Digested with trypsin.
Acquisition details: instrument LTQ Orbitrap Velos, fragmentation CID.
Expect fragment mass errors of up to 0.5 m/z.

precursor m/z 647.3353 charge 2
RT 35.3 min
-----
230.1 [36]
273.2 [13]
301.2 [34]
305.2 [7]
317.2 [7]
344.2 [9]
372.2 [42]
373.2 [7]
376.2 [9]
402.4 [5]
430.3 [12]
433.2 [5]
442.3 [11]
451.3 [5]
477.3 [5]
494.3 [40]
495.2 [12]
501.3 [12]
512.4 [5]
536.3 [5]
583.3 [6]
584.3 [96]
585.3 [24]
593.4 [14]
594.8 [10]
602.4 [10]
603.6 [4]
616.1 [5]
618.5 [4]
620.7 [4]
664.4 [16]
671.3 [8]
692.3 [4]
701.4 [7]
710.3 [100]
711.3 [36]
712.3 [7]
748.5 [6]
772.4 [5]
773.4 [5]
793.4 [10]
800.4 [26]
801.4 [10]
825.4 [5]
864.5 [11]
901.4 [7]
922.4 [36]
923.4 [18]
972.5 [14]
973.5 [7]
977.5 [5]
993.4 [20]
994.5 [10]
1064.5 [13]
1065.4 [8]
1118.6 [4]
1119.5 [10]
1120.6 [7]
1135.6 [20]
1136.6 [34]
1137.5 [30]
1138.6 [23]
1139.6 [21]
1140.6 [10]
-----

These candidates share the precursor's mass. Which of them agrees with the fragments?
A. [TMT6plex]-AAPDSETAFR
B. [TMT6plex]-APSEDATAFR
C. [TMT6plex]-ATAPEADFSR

Option A.

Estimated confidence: almost certain, 99%
Marked peaks:
273.2,a1
301.2,b1
305.2,y2-NH3
344.2,a2
372.2,b2
373.2,b2 isotope
376.2,y3-NH3
451.3,b3-H2O
477.3,y4-NH3
494.3,y4
495.2,y4 isotope
584.3,b4
585.3,b4 isotope
671.3,b5
692.3,y6-H2O
710.3,y6
711.3,y6 isotope
772.4,a6
800.4,b6
801.4,b6 isotope
825.4,y7
901.4,b7
922.4,y8
923.4,y8 isotope
972.5,b8
973.5,b8 isotope
993.4,y9
994.5,y9 isotope
1119.5,b9
1120.6,b9 isotope